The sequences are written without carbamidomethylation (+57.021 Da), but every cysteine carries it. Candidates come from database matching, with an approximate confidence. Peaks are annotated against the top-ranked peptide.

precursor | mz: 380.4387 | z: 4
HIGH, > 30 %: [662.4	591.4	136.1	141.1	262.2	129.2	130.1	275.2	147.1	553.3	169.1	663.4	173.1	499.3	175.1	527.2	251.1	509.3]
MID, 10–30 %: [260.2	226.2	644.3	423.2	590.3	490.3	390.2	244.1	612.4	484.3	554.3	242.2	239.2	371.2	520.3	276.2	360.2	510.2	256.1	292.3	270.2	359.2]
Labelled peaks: 136.1 -> Y immonium; 147.1 -> y1; 242.2 -> b2-18; 260.2 -> b2; 275.2 -> y2; 390.2 -> y3; 423.2 -> b3; 520.3 -> b4; 553.3 -> y4; 554.3 -> y4 M+1
ID: MKYPMDSIYDKK, high
Mods: none
Elemental formula: C68H107N15O20S2
Theoretical neutral mass: 1517.7258 Da
Error: -0.1 ppm
Explained intensity: 25%
Bonds covered: 7 of 11
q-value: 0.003
Neutral mass: 1517.726 Da

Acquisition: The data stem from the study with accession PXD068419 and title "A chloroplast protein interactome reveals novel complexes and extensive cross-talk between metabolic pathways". The sample was obtained from Chlamydomonas reinhardtii. Sample details: material: cells; genotype: expressing Venus-3xFLAG-tagged chloroplast protein; treatment: anti-FLAG affinity purification; medium: TP medium, air bubbling, 150 umol photons m-2 s-1 light; extract: FLAG pull-down eluate, in-gel tryptic digest. The proteins underwent trypsin digestion. The instrument in this experiment was Orbitrap Fusion Lumos. Fragment masses are of low resolution, good to about 0.5 m/z.